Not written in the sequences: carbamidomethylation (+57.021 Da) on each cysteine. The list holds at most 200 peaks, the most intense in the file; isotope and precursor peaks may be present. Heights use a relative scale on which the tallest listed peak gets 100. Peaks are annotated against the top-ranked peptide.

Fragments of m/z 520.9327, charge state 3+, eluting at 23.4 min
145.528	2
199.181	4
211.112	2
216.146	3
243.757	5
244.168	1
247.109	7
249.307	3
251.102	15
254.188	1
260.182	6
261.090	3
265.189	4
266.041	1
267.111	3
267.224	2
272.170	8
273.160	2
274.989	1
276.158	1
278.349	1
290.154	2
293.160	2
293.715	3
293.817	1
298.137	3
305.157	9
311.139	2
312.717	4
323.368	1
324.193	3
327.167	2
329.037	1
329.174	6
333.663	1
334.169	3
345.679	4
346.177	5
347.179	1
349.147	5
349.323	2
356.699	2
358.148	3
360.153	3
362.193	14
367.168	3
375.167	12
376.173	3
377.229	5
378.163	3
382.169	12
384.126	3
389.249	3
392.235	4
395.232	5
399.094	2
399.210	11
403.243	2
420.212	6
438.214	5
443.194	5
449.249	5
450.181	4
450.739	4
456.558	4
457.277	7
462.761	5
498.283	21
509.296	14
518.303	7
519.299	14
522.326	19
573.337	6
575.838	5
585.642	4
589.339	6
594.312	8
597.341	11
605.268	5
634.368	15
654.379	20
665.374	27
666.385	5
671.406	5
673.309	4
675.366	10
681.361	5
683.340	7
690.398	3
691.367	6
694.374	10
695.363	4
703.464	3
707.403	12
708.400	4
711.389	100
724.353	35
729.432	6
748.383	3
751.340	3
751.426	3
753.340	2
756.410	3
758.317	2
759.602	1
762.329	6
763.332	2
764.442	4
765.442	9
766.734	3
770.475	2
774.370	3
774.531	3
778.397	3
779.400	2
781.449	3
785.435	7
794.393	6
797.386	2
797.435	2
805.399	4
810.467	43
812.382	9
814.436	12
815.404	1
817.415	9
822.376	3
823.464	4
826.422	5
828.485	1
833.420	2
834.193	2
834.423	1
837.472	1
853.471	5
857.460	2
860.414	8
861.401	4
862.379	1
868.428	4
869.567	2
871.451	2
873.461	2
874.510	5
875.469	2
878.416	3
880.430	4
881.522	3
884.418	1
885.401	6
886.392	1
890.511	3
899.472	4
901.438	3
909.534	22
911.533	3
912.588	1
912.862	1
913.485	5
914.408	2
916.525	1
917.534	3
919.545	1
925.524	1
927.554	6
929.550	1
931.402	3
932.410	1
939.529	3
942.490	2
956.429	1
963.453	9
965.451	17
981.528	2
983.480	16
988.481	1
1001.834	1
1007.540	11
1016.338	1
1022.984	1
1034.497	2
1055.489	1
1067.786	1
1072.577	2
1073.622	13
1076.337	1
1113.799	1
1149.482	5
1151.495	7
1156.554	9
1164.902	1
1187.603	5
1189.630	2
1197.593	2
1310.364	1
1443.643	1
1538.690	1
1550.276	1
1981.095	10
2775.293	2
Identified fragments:
399.210	y3
498.283	y4
597.341	y5
654.379	y6
711.389	y7
810.467	y8
909.534	y9
1072.577	y10
1187.603	y11
594.312	y11++
724.353	y13++
751.340	b6
694.374	y7-NH3
346.177	a3
378.163	internal-N[Deamidated]YV
347.179	a3 isotope
Top hit: LEMN[Deamidated]YVVGGVVSHR (almost certain)
Monoisotopic mass: 1559.7766 Da
Explained intensity: 28%
Bonds covered: 10 of 13
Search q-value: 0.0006
Species: Homo sapiens
Order taken from the database: E2-M3, S12-R14

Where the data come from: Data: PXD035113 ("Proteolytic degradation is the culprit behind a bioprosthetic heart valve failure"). Species of origin: Homo sapiens. Proteins were proteolysed with trypsin. Measurements were performed with maXis as the instrument.